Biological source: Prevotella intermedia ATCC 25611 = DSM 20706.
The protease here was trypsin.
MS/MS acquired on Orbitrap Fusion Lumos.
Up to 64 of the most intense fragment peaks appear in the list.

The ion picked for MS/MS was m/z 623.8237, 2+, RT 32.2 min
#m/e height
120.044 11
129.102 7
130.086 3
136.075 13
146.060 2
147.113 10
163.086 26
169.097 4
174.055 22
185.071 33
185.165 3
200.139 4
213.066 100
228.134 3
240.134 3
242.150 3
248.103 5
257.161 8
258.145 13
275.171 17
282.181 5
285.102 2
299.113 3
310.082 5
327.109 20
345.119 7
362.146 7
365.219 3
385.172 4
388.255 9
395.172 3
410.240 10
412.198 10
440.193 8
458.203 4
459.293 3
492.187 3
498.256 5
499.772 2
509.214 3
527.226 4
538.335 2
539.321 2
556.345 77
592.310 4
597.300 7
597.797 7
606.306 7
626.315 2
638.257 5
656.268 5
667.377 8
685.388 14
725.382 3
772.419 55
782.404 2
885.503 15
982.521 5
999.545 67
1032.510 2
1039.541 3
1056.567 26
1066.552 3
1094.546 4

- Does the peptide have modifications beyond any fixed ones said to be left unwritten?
  Modified: yes (oxidation to kynurenine on W1).

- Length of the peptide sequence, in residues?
  Length: 11 residues.

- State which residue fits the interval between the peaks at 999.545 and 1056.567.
  Gap of 57.022 observed, consistent with residue mass 57.021 for glycine (G).

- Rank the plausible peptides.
  1) W[+3.9949]GNLSEPAIQK (confidence 0.90)

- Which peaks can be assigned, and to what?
  556.35 y5; 999.55 y9; 772.42 y7; 1056.57 y10; 163.09 a1; 275.17 y2; 885.50 y8; 685.39 y6; 258.15 y2-NH3; 147.11 y1; 410.24 PAIQ internal; 388.26 y3; 257.16 y2-H2O; 667.38 y6-H2O; 345.12 b3-NH3; 362.15 b3; 129.10 y1-H2O; 982.52 y9-NH3; 282.18 PAI internal; 248.10 b2; 385.17 SEPA internal; 169.10 PA internal; 200.14 NL-CO internal; 458.20 b4-NH3; 130.09 y1-NH3; 228.13 NL internal; 459.29 y4; 242.15 IQ internal; 1039.54 y10-NH3; 539.32 y5-NH3

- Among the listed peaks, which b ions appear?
  b2 and b3.

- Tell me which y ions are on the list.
  y1, y2, y3, y4, y5, y6, y7, y8, y9 and y10.

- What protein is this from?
  Peptidase (CLI71_03815, A0A2A6EGU5), residues 635 to 645 (shared; other genes: 13).